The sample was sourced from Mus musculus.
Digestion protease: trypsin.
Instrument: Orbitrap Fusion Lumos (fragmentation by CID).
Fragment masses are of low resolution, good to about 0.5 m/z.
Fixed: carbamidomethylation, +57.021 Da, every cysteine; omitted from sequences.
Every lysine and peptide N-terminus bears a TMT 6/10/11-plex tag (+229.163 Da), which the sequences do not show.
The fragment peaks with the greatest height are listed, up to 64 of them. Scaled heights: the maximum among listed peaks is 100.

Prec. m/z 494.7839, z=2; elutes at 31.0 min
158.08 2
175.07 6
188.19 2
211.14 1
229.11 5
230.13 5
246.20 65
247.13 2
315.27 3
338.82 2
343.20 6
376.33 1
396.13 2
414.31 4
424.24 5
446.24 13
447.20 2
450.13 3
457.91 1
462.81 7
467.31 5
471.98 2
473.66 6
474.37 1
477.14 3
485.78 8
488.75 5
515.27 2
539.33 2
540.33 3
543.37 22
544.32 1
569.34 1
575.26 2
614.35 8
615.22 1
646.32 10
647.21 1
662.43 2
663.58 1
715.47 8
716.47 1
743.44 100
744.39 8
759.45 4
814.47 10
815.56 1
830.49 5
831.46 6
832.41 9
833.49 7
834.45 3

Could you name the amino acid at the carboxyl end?
Arginine [R].

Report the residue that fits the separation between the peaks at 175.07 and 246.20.
That is a gap of 71.13, so it matches alanine (A) (residue mass 71.04).

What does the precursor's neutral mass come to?
The m/z less the proton mass (1.00728), all multiplied by 2, is 987.553 Da.

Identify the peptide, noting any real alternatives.
1. LAEAEAR | 0.98

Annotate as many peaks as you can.
158.08 (y1-NH3+), 175.07 (y1+), 229.11 (y2-NH3+), 246.20 (y2+), 315.27 (a1+), 343.20 (b1+), 414.31 (b2+), 446.24 (y4+), 447.20 (y4+ 13C), 485.78 (parent-H2O++), 543.37 (b3+), 544.32 (b3+ 13C), 575.26 (y5+), 614.35 (b4+), 615.22 (b4+ 13C), 646.32 (y6+), 647.21 (y6+ 13C), 715.47 (a5+), 743.44 (b5+), 744.39 (b5+ 13C), 814.47 (b6+), 815.56 (b6+ 13C)

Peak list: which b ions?
b1, b2, b3, b4, b5 and b6.

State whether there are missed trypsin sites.
None present.